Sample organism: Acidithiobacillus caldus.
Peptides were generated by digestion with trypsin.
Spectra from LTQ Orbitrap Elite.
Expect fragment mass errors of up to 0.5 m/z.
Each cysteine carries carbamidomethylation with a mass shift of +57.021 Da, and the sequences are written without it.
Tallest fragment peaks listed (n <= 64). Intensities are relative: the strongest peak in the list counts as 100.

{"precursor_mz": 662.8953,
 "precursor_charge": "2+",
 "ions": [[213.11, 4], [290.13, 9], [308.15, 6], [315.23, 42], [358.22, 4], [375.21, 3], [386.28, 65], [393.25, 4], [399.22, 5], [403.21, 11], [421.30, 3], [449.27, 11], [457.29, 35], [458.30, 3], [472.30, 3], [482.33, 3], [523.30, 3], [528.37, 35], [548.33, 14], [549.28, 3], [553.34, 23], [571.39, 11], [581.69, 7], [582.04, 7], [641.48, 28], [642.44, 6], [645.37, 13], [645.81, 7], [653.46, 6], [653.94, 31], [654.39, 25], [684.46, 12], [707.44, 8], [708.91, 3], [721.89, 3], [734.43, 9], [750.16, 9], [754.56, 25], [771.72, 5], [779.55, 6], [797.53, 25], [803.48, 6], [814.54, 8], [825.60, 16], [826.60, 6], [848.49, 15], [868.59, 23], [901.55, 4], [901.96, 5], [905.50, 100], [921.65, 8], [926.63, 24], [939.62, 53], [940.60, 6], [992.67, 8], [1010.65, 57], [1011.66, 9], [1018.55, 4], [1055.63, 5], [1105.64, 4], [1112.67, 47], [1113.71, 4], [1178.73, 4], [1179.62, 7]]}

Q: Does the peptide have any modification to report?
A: No, none.

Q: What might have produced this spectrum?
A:
#1 VLGETALLAAAPAK | 99%

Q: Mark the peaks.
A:
213.11	b2
315.23	y3
386.28	y4
399.22	b4
457.29	y5
458.30	y5 isotope
472.30	a5
482.33	b5-H2O
528.37	y6
553.34	b6-H2O
571.39	b6
641.48	y7
642.44	y7 isotope
653.94	precursor-H2O++
684.46	b7
754.56	y8
779.55	b8-H2O
797.53	b8
825.60	y9
826.60	y9 isotope
868.59	b9
921.65	b10-H2O
926.63	y10
939.62	b10
940.60	b10 isotope
992.67	b11-H2O
1010.65	b11
1011.66	b11 isotope
1055.63	y11
1112.67	y12
1113.71	y12 isotope
1178.73	b13

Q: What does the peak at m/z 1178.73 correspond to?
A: The peak at m/z 1178.73 belongs to b13, i.e. the first 13 residues (VLGETALLAAAPA), charge 1+.

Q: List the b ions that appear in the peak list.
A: b2, b4, b6, b7, b8, b9, b10, b11 and b13.

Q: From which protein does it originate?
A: serine-type D-Ala-D-Ala carboxypeptidase (BAE27_11605, A0A1E7YKR7), residues 364 to 377.